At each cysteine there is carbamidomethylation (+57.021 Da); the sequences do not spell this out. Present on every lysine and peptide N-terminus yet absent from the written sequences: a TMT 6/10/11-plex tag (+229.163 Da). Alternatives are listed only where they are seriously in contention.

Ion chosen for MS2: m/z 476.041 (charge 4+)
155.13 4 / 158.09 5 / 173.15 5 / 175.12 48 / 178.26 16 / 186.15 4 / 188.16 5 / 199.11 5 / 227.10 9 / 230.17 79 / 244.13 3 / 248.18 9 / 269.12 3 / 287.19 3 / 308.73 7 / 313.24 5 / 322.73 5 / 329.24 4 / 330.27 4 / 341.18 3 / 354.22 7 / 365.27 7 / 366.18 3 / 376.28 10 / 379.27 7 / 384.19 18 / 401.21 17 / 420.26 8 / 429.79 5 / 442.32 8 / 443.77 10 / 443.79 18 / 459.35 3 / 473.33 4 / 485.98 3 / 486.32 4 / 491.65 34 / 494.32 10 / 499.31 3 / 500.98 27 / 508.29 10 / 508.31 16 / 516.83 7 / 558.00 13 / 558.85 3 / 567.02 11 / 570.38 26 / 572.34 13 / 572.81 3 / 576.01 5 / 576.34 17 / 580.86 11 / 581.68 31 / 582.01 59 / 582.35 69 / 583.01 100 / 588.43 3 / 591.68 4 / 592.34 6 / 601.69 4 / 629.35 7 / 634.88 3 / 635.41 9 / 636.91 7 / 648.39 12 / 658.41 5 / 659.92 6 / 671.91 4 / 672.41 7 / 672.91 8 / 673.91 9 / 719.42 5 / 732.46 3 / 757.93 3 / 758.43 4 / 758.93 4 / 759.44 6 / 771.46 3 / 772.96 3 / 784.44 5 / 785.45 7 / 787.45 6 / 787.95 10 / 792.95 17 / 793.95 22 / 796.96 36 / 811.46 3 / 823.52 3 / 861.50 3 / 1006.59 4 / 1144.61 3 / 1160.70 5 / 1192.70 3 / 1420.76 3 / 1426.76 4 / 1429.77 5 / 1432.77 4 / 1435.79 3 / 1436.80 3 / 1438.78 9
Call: GKLEEQKPER [0.99]
PTMs: only the fixed ones | Elemental formula: C75[13C]12H148N19[15N]3O24 | Calculated mass: 1900.1350 Da | Share of listed intensity explained: 28% | Residues the ladder does not order: P8-E9
Peak assignments: y_1 (175.12); y_3 (401.21); y_5++ (443.77); y_6++ (508.29); y_7 (1144.61); y_7++ (572.81); y_8++ (629.35); b_1 (287.19); b_2++ (322.73); b_3++ (379.27); b_4++ (443.79); b_5++ (508.31); b_6++ (572.34); b_7+++ (500.98); b_9+++ (576.34); y_1-NH3 (158.09); y_3-NH3 (384.19); b_5-H2O++ (499.31); whole tag (230.17)

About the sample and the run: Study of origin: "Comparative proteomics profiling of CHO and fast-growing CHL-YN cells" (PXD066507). Sample origin: Cricetulus griseus. The protease used was trypsin. Spectra from Orbitrap Fusion Lumos, fragmentation method HCD.